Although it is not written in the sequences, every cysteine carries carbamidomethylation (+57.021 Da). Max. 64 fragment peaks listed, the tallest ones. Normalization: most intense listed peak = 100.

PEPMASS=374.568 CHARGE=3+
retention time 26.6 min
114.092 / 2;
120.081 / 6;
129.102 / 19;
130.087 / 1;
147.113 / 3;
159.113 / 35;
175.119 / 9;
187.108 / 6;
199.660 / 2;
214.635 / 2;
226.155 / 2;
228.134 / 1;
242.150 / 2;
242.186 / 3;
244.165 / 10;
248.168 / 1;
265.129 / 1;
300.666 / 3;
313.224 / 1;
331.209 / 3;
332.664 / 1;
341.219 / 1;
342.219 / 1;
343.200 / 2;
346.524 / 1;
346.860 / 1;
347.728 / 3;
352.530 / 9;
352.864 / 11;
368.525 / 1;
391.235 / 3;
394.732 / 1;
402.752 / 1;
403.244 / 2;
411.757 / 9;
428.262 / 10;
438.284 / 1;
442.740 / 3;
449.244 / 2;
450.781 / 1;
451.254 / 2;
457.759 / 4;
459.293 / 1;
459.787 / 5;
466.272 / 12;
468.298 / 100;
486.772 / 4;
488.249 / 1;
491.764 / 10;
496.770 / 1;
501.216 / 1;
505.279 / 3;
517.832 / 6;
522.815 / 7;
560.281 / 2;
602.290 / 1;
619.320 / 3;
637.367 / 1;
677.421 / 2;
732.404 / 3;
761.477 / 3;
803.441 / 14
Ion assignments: y1 +R (175.119) | y5^2 (347.728) | y6^2 +Q (411.757) | y7^2 +L (468.298) | y8^2 +V (517.832) | b2 +SV (187.108) | y5-NH3 (677.421) | y6-NH3^2 (403.244) | y7-NH3^2 (459.787) | a2 (159.113) | internal LQ (242.150) | internal VLQ (341.219)
Best candidate: SVLQLRIHR
ID confidence: very strong
Matched intensity: 49%
Bonds covered: 5 of 8

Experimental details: The sample: run type: standard. How were the ions fragmented? By HCD. Source: synthetic peptides.